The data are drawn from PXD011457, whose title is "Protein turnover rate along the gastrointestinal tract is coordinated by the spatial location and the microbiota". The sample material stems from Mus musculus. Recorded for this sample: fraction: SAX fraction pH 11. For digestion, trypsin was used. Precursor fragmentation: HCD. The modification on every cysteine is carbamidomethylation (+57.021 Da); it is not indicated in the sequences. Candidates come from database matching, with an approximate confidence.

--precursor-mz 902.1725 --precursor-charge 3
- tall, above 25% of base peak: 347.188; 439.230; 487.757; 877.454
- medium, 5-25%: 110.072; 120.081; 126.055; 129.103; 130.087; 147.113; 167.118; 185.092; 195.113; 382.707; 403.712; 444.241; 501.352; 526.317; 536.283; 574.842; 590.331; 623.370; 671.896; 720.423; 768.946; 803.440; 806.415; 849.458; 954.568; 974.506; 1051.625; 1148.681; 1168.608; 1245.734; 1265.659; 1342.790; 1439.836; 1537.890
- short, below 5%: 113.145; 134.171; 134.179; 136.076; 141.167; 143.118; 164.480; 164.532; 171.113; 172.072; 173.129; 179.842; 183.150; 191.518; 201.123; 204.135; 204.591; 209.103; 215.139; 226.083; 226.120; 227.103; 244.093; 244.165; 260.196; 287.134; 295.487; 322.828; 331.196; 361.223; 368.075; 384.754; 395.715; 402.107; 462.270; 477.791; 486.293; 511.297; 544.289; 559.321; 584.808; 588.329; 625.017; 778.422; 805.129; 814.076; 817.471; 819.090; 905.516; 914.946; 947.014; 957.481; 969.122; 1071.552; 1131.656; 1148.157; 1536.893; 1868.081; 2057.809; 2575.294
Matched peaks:
ion	m/z
y1 +K	147.113
y3 2+ +VV	173.129
y4 +R	501.352
y9	954.568
y9 2+	477.791
y10 +P	1051.625
y10 2+	526.317
y11 +P	1148.681
y11 2+	574.842
y12 +P	1245.734
y12 2+	623.370
y13 +P	1342.790
y13 2+	671.896
y14 +P	1439.836
y14 2+	720.423
y15 +P	1536.893
y15 2+	768.946
y16 2+ +P	817.471
b2 +[Acetyl]-AA	185.092
b8	806.415
b8 2+	403.712
b9 +A	877.454
b9 2+	439.230
b10 +P	974.506
b10 2+	487.757
b11 +P	1071.552
b11 2+	536.283
b12 +P	1168.608
b12 2+	584.808
b13 +P	1265.659
y1-H2O	129.103
y1-NH3	130.087
y11-NH3	1131.656
y18-H2O 2+	905.516
b10-NH3	957.481
a8	778.422
a9	849.458
int(LG-CO)	143.118
int(PP-CO)	167.118
int(LG)	171.113
int(PP)	195.113
int(PE)	227.103
int(GAD)	244.093
int(PPPLG)	462.270
int(PPPPLG)	559.321
y15 isotope	1537.890
ID: [Acetyl]-AAPEPARAAPPPPPPPPPPLGADRVVK (98%)
Mods: acetylation on the N-terminus
Monoisotopic mass: 2703.4861 Da
Matched intensity: 76%
Cleavages seen: 15 of 26
Protein match: Serine/threonine-protein phosphatase 2B catalytic subunit beta isoform (Ppp3cb, P48453)
Protein positions: 2-28
Species: Mus musculus
Observed mass: 2703.496 Da
Order taken from the database: A1-A2, P3-A8, P19-D23